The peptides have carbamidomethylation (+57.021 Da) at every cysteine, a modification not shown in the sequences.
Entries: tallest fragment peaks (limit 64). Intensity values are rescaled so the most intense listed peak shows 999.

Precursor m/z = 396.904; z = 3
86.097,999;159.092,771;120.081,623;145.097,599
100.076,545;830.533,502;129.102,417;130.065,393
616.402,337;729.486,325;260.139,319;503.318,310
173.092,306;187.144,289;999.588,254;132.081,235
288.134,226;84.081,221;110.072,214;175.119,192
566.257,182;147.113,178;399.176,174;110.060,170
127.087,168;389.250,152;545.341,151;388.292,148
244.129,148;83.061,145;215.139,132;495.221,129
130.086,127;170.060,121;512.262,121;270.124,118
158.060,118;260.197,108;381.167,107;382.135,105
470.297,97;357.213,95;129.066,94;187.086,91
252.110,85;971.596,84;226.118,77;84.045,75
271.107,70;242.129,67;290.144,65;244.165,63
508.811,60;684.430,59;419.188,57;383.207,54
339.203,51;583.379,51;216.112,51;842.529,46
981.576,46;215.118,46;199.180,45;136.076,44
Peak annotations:
| m/z | ion |
|---|---|
| 147.113 | y1 |
| 260.197 | y2 |
| 388.292 | y3 |
| 503.318 | y4 |
| 616.402 | y5 |
| 729.486 | y6 |
| 830.533 | y7 |
| 508.811 | y8 2+ |
| 173.092 | b2 |
| 129.102 | y1-H2O |
| 130.086 | y1-NH3 |
| 999.588 | y8-NH3 |
| 145.097 | a2 |
| 187.144 | TL-CO internal |
| 215.139 | TL internal |
| 244.129 | DK internal |
| 260.139 | TW-CO internal |
| 270.124 | TW-H2O internal |
| 288.134 | TW internal |
| 357.213 | IDK internal |
| 470.297 | LIDK internal |
| 84.081 | immonium K-NH3 |
| 86.097 | immonium L/I |
| 159.092 | immonium W |
Top candidate: ATWTLIDKLK - high, 99%
Share of listed intensity explained: 57% | Backbone bonds with an ion: 8 of 9 | Neutral mass: 1187.690 Da | Order not fixed by the main ion series: A1-T2

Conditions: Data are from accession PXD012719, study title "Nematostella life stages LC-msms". The sample was taken from Nematostella vectensis. The digesting enzyme was trypsin. Spectra were acquired on Q Exactive. Note that fragments of known charge are reported as if singly charged.